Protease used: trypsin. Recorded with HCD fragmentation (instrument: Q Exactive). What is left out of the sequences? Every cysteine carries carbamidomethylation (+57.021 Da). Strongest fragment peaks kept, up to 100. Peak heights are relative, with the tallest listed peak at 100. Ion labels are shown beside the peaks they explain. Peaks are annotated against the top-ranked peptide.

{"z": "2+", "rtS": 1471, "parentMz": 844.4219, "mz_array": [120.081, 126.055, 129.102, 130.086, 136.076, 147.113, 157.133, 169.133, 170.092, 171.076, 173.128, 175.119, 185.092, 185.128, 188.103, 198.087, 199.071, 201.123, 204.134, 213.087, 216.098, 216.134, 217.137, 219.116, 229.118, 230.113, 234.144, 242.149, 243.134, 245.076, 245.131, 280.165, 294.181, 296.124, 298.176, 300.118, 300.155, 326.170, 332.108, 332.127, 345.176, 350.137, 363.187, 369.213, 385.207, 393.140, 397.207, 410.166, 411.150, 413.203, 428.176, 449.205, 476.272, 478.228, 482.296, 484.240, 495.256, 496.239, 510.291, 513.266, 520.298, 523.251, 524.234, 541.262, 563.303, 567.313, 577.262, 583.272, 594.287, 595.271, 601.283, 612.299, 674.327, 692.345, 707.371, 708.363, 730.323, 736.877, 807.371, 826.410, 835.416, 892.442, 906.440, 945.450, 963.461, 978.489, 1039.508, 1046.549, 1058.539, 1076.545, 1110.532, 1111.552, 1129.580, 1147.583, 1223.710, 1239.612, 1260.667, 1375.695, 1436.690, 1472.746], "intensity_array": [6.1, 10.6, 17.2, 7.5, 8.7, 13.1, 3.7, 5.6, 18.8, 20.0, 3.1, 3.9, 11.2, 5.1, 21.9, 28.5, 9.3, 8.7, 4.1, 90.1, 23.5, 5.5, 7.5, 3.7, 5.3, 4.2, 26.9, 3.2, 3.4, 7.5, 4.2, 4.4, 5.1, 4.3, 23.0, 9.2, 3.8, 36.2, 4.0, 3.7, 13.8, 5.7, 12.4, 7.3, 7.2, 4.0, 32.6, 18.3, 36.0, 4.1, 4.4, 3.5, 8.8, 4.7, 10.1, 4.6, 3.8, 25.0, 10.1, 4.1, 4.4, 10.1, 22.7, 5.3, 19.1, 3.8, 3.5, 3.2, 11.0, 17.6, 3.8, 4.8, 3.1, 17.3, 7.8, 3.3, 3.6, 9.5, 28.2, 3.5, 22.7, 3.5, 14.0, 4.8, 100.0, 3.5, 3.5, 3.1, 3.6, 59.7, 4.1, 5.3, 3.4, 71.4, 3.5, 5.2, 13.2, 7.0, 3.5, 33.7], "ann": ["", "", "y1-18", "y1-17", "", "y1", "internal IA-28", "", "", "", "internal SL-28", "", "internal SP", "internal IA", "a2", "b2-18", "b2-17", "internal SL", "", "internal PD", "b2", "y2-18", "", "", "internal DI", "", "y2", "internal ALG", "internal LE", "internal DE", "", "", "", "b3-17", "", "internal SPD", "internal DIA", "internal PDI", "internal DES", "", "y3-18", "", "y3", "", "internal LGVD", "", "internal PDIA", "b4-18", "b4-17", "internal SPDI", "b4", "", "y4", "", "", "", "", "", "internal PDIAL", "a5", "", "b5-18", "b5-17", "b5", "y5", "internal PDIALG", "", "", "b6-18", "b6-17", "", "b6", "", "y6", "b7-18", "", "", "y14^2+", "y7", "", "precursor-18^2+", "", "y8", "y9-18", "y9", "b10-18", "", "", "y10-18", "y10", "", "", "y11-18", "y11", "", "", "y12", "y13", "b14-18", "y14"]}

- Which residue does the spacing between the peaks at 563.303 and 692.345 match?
  The spacing of 129.042 matches glutamate (E), whose residue mass is 129.043.

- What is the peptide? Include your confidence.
  QSPDIALGVDESLESK
Conf.: 0.99

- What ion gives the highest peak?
  m/z 963.461 = y9; the last 9 residues (GVDESLESK), charge 1+.